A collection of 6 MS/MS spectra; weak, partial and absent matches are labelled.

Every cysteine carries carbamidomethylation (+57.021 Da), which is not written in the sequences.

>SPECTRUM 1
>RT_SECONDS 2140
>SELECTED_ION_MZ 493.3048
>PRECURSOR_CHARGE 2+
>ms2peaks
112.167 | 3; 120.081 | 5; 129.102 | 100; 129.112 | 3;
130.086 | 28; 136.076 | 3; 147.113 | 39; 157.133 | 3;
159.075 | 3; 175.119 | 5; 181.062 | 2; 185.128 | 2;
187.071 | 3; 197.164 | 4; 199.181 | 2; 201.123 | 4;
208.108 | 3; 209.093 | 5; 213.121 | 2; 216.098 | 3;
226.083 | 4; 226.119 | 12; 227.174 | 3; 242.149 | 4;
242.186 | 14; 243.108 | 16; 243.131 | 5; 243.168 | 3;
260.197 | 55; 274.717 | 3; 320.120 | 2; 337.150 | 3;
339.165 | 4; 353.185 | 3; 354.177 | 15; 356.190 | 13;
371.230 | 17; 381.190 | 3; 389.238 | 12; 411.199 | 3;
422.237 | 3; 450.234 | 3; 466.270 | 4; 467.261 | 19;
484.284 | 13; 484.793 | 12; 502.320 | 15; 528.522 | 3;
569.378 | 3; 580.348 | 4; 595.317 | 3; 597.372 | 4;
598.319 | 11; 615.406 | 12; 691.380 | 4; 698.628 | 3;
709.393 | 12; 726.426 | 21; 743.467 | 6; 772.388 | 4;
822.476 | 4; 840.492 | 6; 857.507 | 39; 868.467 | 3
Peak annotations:
147.113,y1 +K
260.197,y2 +L
389.238,y3 +E
502.320,y4 +I
615.406,y5 +L
743.467,y6 +Q
857.507,y7 +N
484.284,b4
597.372,b5 +I
129.102,y1-H2O
130.086,y1-NH3
242.186,y2-H2O
243.168,y2-NH3
371.230,y3-H2O
840.492,y7-NH3
226.119,b2-NH3
354.177,b3-NH3
466.270,b4-H2O
467.261,b4-NH3
580.348,b5-NH3
709.393,b6-NH3
822.476,b7-NH3
569.378,a5
484.793,prec-NH3++
199.181,internal-LI-CO
227.174,internal-LI
242.149,internal-QL
243.108,internal-NQ
243.131,internal-IE
356.190,internal-NQL
Top hit: KNQLIELK, probability 99%
Calculated monoisotopic mass: 984.5968 Da
Mass error: -1.8 ppm
Bond coverage: 7 of 7
Organism: Homo sapiens

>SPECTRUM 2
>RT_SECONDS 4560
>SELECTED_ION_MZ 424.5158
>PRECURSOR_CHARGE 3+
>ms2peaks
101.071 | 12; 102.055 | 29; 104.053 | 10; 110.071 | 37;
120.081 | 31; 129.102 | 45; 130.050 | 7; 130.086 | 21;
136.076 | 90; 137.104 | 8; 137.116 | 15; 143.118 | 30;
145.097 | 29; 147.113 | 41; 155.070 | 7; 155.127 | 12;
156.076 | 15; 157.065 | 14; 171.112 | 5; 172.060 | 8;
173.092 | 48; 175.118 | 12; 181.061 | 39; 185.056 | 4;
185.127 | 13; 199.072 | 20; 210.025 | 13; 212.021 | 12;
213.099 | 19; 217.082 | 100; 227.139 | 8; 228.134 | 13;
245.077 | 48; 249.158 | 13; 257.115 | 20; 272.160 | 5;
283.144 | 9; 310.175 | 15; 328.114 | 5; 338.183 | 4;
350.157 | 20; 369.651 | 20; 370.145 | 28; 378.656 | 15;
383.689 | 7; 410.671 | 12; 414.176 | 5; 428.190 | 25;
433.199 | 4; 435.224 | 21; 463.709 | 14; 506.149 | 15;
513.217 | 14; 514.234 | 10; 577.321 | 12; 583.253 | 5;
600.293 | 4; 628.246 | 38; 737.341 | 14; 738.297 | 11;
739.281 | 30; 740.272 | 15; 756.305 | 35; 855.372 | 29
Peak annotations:
156.076,y1 +H
213.099,y2 +G
350.157,y3 +H
513.217,y4 +Y
257.115,y4++
628.246,y5 +D
756.305,y6 +Q
378.656,y6++
855.372,y7 +V
428.190,y7++
463.709,y8++ +A
514.234,y9++ +T
245.077,b2 +DE
738.297,y6-H2O
739.281,y6-NH3
369.651,y6-H2O++
370.145,y6-NH3++
328.114,b3-H2O
217.082,a2
143.118,internal-AV-CO
145.097,internal-TA-CO
171.112,internal-AV
173.092,internal-TA
228.134,internal-VQ
272.160,internal-TAV
101.071,immonium Q
102.055,immonium E
110.071,immonium H
136.076,immonium Y
Top hit: DETAVQDYHGH, probability 99%
Calculated monoisotopic mass: 1270.5214 Da
Mass error: +3.2 ppm
Bond coverage: 9 of 10
Organism: Homo sapiens

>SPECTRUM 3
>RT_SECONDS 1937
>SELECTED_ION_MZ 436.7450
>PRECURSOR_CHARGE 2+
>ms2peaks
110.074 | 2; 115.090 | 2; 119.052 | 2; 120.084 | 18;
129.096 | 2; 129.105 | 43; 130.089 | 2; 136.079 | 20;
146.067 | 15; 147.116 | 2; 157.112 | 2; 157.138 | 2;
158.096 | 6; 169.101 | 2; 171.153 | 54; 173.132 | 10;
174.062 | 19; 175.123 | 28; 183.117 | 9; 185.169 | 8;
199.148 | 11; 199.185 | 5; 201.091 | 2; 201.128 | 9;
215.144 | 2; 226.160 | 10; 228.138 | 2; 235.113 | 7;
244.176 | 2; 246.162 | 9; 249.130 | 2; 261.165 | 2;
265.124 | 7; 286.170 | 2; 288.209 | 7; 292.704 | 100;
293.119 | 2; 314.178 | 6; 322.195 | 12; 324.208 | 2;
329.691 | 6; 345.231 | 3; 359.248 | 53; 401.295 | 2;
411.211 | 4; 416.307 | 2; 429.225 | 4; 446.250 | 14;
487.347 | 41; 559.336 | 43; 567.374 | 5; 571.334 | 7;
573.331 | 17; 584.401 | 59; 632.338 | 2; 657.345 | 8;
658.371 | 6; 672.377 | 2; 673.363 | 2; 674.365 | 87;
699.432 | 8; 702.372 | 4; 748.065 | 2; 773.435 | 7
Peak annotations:
657.345,y6-NH3
Top hit: (ac)-GVDLSALR, probability 40% or VVDEALAR, probability 15%

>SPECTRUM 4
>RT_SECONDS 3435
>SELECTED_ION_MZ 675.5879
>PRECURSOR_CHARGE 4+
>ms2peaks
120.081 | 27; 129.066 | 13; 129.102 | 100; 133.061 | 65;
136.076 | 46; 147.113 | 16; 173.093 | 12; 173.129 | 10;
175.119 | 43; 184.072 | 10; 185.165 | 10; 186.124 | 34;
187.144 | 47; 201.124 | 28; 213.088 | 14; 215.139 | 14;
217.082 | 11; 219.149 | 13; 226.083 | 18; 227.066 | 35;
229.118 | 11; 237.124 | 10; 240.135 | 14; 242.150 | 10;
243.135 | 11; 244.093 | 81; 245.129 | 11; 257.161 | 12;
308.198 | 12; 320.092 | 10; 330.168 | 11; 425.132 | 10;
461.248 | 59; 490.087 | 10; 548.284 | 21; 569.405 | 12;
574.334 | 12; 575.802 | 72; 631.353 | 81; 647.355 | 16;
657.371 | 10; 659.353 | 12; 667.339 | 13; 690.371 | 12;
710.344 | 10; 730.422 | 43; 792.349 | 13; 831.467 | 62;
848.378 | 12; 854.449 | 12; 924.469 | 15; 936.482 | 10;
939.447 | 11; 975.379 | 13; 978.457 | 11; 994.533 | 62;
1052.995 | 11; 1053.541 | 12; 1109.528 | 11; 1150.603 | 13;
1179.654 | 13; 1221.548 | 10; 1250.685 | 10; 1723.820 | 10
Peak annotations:
175.119,y1 +R
461.248,y4 +GQT
574.334,y5 +L
631.353,y6 +G
730.422,y7 +V
831.467,y8 +T
994.533,y9 +Y
1179.654,y11 +GK
1250.685,y12 +A
690.371,y13++ +E
244.093,b2 +DQ
1221.548,b10
226.083,b2-H2O
227.066,b2-NH3
129.066,internal-AG
173.129,internal-TV-CO
186.124,internal-GK
201.124,internal-TV
215.139,internal-LE-CO
217.082,internal-TD
229.118,internal-DL
243.135,internal-LE
257.161,internal-AGK
330.168,internal-TDL
136.076,immonium Y
Top hit: DQTDLEKYNNVEAGKYTVGLGQTR, probability 99%
Calculated monoisotopic mass: 2698.3198 Da
Mass error: +1.0 ppm
Bond coverage: 12 of 23
Organism: Homo sapiens

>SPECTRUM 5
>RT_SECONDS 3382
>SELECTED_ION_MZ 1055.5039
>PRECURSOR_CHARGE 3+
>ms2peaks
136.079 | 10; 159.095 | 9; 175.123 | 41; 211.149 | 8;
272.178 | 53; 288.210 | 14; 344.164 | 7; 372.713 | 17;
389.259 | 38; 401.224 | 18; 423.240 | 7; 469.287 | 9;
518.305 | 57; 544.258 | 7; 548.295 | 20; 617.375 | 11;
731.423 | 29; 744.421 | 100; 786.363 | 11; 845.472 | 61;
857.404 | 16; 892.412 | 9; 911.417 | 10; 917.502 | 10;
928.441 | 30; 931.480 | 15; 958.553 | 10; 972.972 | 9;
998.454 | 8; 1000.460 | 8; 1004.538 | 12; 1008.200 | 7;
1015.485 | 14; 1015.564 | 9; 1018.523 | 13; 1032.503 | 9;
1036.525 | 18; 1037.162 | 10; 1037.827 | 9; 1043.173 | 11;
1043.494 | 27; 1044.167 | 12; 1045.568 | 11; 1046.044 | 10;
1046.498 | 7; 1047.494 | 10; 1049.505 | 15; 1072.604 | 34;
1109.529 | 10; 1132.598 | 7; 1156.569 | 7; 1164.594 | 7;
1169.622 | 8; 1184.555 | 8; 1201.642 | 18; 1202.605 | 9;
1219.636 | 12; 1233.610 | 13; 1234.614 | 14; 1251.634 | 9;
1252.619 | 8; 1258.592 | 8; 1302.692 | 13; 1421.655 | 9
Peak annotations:
175.123,y1 +R
272.178,y2 +P
401.224,y3 +E
548.295,y4 +F
744.421,y6 +PV
372.713,y6++
845.472,y7 +T
423.240,y7++
958.553,y8 +I
1072.604,y10 +GG
1201.642,y11 +E
1302.692,y12 +T
1202.605,b10
972.972,y17-H2O++
1049.505,prec-H2O+++
159.095,immonium W
Top hit: (carb)-M(ox)HGVVFWKTGQGCEWTEGGITPVFEPR, probability 55%

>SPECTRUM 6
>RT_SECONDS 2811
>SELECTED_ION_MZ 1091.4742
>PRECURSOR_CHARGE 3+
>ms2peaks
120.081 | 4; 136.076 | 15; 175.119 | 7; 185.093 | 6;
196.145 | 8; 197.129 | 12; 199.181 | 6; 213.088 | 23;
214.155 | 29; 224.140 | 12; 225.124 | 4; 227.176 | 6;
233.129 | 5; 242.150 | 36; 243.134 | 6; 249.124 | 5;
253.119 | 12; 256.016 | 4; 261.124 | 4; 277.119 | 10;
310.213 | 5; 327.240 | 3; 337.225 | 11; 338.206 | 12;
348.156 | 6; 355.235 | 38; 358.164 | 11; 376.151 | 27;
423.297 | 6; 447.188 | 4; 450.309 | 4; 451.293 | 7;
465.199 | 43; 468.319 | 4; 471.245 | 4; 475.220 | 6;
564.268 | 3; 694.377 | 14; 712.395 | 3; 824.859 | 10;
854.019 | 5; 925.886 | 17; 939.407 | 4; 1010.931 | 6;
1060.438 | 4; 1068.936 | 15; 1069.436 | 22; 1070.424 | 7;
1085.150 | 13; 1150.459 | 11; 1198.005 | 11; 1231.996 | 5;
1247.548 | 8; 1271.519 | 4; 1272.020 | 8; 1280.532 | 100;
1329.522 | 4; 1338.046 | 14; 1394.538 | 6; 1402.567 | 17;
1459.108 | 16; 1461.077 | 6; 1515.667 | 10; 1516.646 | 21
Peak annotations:
242.150,b2 +QL
355.235,b3 +I
468.319,b4 +I
712.395,b6 +ED
1272.020,y20-H2O++
1329.522,y21-H2O++
1394.538,y22-NH3++
224.140,b2-H2O
225.124,b2-NH3
337.225,b3-H2O
338.206,b3-NH3
450.309,b4-H2O
451.293,b4-NH3
694.377,b6-H2O
214.155,a2
327.240,a3
358.164,internal-IED
376.151,internal-DPY
471.245,internal-IIED
120.081,immonium F
136.076,immonium Y
Top hit: QLIIEDPYYGNDSDFETVYQQCVRCC, probability 60%

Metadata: The sample analysed here came from Homo sapiens. Fragmentation used: HCD.